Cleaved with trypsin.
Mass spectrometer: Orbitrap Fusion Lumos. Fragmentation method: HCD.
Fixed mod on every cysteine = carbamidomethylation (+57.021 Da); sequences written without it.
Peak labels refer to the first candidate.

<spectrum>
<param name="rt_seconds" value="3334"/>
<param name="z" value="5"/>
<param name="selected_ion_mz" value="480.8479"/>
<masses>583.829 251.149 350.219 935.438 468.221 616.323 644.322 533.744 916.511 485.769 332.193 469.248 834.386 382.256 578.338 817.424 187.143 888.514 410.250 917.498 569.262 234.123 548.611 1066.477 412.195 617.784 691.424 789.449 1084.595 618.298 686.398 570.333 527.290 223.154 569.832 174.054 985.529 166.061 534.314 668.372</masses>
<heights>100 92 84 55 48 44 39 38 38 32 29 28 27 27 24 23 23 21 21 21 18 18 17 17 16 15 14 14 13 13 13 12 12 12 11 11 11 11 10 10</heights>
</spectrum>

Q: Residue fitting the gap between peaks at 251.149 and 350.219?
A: The separation is 99.070, consistent with valine (V) at residue mass 99.068.

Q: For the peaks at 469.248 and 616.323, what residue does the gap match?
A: Between the peaks lies a gap of 147.075, matching phenylalanine (F), for which the residue mass is 147.068.

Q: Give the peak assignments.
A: 223.154 -> a2; 251.149 -> b2; 332.193 -> y3; 350.219 -> b3; 410.250 -> internal-GRPV; 412.195 -> y10+++; 468.221 -> y7++; 469.248 -> y4; 485.769 -> b8++; 533.744 -> y8++; 548.611 -> y14+++; 569.262 -> y9++; 583.829 -> b10++; 616.323 -> y5; 617.784 -> y10++; 644.322 -> b5; 834.386 -> y6; 935.438 -> y7; 1066.477 -> y8

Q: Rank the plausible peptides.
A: LHVMYIGRPVPAMTW(diox)FHGQK (0.90)

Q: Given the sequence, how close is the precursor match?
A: That is an error of 0.0 ppm, since the calculated m/z is 480.8479.